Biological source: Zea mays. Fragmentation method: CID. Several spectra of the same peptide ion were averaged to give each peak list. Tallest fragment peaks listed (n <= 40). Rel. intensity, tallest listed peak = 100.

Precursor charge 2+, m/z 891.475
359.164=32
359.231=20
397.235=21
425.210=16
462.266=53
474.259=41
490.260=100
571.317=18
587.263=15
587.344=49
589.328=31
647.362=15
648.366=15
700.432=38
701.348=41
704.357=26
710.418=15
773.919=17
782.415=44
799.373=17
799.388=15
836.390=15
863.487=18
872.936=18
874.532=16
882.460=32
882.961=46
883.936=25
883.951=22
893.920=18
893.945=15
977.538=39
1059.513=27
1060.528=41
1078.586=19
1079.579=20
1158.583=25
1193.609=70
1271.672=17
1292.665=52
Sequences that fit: {"AFTGLVDTNYILDAIR": "99%"}
Calculated monoisotopic mass: 1780.9359 Da | Backbone bonds with an ion: 10 of 15 | Stretches of unproven order: A1-F2, T3-L5, A14-R16
Peak labels:
359.23 → y3
474.26 → y4
587.34 → y5
700.43 → y6
863.49 → y7
977.54 → y8
1078.59 → y9
1193.61 → y10
1292.67 → y11
782.42 → y14^2
490.26 → b5
589.33 → b6
704.36 → b7
773.92 → y14-NH3^2
359.16 → b4-H2O
571.32 → b6-H2O
462.27 → a5
882.46 → parent-H2O^2
882.96 → parent-NH3^2
1079.58 → y9 isotope